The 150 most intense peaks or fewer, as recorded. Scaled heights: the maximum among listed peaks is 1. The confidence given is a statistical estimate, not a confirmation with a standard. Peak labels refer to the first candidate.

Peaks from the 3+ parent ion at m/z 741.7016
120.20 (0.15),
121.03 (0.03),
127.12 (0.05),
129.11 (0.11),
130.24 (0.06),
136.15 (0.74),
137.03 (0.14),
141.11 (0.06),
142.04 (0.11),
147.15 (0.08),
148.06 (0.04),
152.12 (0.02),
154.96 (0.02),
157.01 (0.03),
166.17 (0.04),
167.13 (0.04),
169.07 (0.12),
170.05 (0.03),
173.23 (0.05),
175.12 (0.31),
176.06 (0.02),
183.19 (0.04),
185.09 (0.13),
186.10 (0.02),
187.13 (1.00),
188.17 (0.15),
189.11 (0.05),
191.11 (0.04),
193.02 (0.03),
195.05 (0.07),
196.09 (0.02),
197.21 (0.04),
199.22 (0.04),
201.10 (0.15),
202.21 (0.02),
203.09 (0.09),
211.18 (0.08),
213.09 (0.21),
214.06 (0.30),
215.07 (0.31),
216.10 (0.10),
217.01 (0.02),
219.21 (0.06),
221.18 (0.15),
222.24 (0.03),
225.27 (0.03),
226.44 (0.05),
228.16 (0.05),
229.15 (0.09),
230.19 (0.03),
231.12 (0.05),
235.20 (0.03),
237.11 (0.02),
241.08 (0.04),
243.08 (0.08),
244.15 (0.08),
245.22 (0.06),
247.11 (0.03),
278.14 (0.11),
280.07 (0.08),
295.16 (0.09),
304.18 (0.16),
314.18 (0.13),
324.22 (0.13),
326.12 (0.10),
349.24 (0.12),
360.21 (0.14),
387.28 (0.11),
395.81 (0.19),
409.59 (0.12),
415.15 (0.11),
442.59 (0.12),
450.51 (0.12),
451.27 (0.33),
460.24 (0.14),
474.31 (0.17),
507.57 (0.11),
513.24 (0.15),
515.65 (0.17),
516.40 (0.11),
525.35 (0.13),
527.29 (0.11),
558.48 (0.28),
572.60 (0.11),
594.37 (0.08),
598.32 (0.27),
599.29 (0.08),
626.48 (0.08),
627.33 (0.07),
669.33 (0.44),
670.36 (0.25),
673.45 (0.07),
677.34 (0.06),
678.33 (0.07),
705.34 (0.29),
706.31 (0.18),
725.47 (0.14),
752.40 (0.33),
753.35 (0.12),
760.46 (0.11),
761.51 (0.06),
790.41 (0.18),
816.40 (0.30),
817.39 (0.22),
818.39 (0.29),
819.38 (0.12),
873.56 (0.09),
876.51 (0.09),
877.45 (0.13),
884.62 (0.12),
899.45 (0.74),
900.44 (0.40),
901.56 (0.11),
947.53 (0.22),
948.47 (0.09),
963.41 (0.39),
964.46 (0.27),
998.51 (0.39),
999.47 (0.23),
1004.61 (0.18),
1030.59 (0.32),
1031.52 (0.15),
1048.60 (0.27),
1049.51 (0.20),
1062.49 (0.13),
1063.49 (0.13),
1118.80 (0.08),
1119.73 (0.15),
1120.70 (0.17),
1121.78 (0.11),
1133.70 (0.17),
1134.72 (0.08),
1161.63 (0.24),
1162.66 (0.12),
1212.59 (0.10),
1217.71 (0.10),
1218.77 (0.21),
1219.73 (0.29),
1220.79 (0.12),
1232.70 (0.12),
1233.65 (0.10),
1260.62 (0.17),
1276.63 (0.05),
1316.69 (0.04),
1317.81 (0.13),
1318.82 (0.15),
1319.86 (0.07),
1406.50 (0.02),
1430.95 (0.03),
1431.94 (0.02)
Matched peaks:
175.12  y1
304.18  y2
451.27  y3
598.32  y4
669.33  y5
816.40  y6
963.41  y7
1062.49  y8
1276.63  y10
187.13  b2
705.34  b6
818.39  b7
947.53  b8
474.31  b8^2
1048.60  b9
1161.63  b10
1260.62  b11
169.07  b2-18
326.12  b3-17
677.34  a6
790.41  a7
120.20  imm(F)
599.29  y4 isotope
670.36  y5 isotope
819.38  b7 isotope
948.47  b8 isotope
964.46  y7 isotope
1049.51  b9 isotope
1162.66  b10 isotope
Call: ADRFSQIETLVFM(ox)AFFER [0.99]
Mods: oxidation on M13; Share of listed intensity explained: 32%; Bonds covered: 13 of 17; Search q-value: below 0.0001; Protein's organism: Mycolicibacterium smegmatis; Residues the ladder does not order: A1-D2, R3-Q6

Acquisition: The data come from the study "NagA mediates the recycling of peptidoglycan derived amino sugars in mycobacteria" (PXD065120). The sample material stems from Mycolicibacterium smegmatis. Recorded for this sample: material: whole cells; medium: Middlebrook 7H9; time: mid-exponential phase (OD600 0.8); genotype: wild type. Protease: trypsin. The instrument was Orbitrap Fusion. Expect fragment mass errors of up to 0.5 m/z.